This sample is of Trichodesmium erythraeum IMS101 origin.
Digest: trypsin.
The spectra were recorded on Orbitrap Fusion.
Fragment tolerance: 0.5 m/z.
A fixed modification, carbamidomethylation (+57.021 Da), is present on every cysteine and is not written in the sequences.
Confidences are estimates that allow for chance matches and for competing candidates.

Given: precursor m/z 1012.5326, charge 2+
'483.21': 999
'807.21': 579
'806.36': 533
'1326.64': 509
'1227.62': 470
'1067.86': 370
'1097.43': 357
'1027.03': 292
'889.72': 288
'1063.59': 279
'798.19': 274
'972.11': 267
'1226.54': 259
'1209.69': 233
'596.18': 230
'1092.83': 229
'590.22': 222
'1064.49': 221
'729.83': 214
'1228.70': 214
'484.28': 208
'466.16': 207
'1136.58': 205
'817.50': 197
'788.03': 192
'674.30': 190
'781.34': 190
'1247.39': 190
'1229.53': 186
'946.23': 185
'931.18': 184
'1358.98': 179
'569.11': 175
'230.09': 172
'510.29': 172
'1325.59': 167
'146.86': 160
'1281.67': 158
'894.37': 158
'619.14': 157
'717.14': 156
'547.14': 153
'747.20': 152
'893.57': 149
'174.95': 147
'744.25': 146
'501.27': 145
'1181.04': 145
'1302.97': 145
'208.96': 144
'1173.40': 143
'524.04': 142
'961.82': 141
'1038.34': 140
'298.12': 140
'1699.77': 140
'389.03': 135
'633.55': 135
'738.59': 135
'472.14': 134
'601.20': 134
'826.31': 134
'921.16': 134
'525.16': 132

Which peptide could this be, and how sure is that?
GNQGDNIVYGLSPILPPNR - very strong

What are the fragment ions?
174.95	y1
466.16	y4-NH3
472.14	b5
483.21	y4
484.28	y4 iso1
569.11	b6-NH3
596.18	y5
781.34	b8-NH3
798.19	b8
806.36	y7
893.57	y8
1063.59	y10
1064.49	y10 iso1
1226.54	y11
1325.59	y12

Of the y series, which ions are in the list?
y1, y4, y5, y7, y8, y10, y11 and y12.

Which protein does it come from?
Histidine--tRNA ligase (hisS, Q117Y8), residues 60 to 78.